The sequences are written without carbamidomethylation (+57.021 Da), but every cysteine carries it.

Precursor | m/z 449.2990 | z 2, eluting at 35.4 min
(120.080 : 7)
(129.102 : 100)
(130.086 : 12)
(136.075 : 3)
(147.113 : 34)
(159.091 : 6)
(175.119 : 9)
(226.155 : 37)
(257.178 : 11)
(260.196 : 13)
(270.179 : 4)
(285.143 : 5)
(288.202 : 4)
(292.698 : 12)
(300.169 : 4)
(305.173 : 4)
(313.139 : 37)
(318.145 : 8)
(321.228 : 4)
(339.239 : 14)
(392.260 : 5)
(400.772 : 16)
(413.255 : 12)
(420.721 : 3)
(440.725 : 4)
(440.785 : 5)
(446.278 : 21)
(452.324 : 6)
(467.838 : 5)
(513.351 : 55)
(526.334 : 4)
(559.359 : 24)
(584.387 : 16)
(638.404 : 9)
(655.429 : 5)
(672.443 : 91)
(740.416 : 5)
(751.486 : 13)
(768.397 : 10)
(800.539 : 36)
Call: PKIIWLK
Conf.: near certain
Chemical formula: C46H76N10O8
Bonds covered: 6 of 6
Neutral mass: 896.583 Da
Annotated peaks: 129.10 (y1-H2O), 672.44 (y5), 226.16 (b2), 800.54 (y6), 147.11 (y1), 559.36 (y4), 446.28 (y3), 400.77 (y6^2+), 339.24 (b3), 260.20 (y2), 751.49 (b6), 130.09 (y1-NH3), 413.26 (internal IIW), 638.40 (b5), 159.09 (Imm-W), 452.32 (b4), 440.79 (prec-NH3^2+), 392.26 (y6-NH3^2+), 300.17 (internal IW), 321.23 (b3-H2O)

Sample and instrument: Sample details: run type: standard. The method of fragmentation was HCD. These are synthetic peptides, not a digest.